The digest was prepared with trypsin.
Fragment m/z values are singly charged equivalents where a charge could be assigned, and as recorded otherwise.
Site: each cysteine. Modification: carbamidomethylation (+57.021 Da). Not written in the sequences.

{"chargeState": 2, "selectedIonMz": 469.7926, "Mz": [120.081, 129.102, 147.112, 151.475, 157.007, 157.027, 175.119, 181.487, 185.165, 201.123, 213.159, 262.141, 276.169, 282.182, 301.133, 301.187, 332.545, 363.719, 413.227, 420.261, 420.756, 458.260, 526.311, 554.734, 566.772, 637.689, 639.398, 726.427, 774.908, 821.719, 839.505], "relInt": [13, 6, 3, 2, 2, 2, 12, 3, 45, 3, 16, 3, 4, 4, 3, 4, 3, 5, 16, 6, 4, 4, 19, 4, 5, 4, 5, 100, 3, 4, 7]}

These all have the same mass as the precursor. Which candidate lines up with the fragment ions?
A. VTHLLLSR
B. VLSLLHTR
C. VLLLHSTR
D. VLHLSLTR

Which one? B, VLSLLHTR. b and y ions with a match: 4 for A, 10 for B, 7 for C and 7 for D.

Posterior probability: 99%
Annotation:
175.119: y1
185.165: a2
201.123: int LS
213.159: b2
276.169: y2
282.182: b3-H2O
363.719: y6²⁺
413.227: y3
420.261: y7²⁺
526.311: y4
639.398: y5
726.427: y6
839.505: y7